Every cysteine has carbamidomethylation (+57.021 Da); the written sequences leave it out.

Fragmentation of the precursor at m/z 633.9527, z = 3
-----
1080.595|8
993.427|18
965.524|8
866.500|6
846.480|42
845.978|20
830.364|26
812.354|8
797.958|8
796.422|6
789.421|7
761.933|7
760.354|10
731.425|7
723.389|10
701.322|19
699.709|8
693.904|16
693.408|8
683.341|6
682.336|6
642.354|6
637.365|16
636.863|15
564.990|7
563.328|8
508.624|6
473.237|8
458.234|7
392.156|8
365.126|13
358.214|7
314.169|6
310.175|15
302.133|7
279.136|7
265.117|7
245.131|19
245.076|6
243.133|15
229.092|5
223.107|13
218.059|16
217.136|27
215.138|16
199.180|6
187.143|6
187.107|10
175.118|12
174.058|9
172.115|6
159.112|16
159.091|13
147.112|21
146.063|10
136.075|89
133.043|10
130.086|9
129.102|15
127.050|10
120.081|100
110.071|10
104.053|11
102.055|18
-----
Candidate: MLLEASDFYENNYYK (confidence 99%)
Formula: C87H122N18O28S
Calculated monoisotopic mass: 1898.8397 Da
Precursor mass error: -1.8 ppm
Share of listed intensity explained: 53%
Bond coverage: 9 of 14
Source protein: Uncharacterized protein LOC116303434 isoform X1 (LOC116303434, A0A6P8IP60)
Observed mass: 1898.836 Da
Ion assignments:
  147.112 y_1
  310.175 y_2
  473.237 y_3
  701.322 y_5
  830.364 y_6
  993.427 y_7
  245.131 b_2
  358.214 b_3
  760.354 b_7
  129.102 y_1-H2O
  130.086 y_1-NH3
  812.354 y_6-H2O
  217.136 a_2
  215.138 internal-LE-CO
  229.092 internal-NN
  243.133 internal-LE
  314.169 internal-LEA
  392.156 internal-NNY
  102.055 imm. E
  104.053 imm. M
  120.081 imm. F
  136.075 imm. Y

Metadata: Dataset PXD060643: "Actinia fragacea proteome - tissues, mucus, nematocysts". This sample is of Actinia fragacea origin. Experimental condition: material: nematocysts; extract: SDT buffer protein extract, trypsin digest. Peptides were generated by digestion with trypsin. What were the spectra measured on? Q Exactive HF.